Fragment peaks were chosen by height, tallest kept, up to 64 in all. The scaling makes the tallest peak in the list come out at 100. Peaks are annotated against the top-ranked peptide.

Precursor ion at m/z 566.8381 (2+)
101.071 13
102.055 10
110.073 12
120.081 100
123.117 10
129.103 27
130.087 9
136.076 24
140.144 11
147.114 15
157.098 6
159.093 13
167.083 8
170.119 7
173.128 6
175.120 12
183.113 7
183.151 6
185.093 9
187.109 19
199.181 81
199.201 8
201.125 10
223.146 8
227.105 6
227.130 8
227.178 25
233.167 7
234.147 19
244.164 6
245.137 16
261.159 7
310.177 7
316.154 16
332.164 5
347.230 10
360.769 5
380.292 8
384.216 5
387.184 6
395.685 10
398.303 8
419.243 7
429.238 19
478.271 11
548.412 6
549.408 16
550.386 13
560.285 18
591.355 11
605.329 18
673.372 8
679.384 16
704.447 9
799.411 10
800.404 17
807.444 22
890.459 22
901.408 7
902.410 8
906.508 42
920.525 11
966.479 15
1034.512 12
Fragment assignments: y1 (147.11), y2 (234.15), y3 (347.23), y4 (478.27), y5 (591.36), y6 (704.45), y8 (906.51), b2 (227.18), b4 (429.24), y1-H2O (129.10), y1-NH3 (130.09), a2 (199.18), internal-LSD (316.15)
Candidate sequences:
1) LLSDIIMISK: 99%
Formula: C51H93N11O15S
Theoretical neutral mass: 1131.6573 Da
Explained intensity: 32%
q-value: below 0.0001
Protein: Mitofusin FZO1 (FZO1, P38297)
Position in protein: 475-484
Species: Saccharomyces cerevisiae

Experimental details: In terms of species, the sample is from Saccharomyces cerevisiae. Sample conditions: material: mitochondria; genotype: wild type; method: Orbitrap Exploris 480, DDA positive mode. Digestion enzyme: trypsin. Fragmentation was carried out by HCD.